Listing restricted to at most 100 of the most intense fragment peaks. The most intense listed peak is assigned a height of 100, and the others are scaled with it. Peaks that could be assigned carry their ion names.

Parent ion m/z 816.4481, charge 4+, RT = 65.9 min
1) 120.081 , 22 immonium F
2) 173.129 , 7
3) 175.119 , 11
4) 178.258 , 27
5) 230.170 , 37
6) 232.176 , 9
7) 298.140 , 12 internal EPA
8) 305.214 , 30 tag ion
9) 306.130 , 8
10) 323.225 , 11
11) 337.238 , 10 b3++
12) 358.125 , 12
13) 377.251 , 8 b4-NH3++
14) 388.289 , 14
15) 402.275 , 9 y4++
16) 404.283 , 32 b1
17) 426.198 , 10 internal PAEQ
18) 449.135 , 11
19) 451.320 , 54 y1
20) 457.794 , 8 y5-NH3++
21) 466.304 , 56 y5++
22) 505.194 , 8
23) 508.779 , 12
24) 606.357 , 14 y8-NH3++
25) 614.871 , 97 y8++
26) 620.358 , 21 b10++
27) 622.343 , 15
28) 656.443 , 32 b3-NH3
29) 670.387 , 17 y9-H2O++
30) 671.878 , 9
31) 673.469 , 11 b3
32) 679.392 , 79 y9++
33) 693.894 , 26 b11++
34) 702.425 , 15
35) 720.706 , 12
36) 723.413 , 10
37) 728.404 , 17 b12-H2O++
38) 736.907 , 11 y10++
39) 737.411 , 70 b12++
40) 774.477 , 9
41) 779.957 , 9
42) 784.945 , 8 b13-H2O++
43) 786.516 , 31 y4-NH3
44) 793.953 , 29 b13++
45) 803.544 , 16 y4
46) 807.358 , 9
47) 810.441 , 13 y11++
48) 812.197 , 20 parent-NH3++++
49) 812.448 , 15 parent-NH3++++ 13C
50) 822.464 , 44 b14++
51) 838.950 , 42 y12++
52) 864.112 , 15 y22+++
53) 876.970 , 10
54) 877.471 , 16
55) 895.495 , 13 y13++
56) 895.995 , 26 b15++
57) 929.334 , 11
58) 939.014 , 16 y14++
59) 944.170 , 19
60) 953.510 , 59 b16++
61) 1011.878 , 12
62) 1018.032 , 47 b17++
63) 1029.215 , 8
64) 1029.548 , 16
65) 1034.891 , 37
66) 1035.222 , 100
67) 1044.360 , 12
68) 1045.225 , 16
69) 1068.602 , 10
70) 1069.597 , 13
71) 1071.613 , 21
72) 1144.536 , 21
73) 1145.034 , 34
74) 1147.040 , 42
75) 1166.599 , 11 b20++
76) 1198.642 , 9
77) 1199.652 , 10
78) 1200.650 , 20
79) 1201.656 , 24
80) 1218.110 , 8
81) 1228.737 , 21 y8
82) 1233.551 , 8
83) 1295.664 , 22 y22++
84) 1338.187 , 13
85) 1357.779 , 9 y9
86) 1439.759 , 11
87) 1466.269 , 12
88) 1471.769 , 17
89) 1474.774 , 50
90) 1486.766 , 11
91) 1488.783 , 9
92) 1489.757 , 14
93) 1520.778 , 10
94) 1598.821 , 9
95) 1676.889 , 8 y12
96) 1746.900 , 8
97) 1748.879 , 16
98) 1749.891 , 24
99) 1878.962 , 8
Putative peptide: (+304.21)-VLRPPGGGSNFSLGFDEPAEQPVRK(+304.21) - 0.90
Mods: a TMTpro tag on the N-terminus and a TMTpro tag on K25 | Error: -3.7 ppm | Backbone bonds with an ion: 13 of 24 | From protein: Jupiter microtubule associated homolog 1 (Jpt1, P97825)

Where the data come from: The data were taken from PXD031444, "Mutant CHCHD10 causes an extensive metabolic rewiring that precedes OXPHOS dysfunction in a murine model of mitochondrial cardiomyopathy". Taxon: Mus musculus. Sample conditions: material: heart. Proteins were cut into peptides with trypsin. The peptide ions were fragmented by HCD; the mass spectrometer was Orbitrap Fusion Lumos.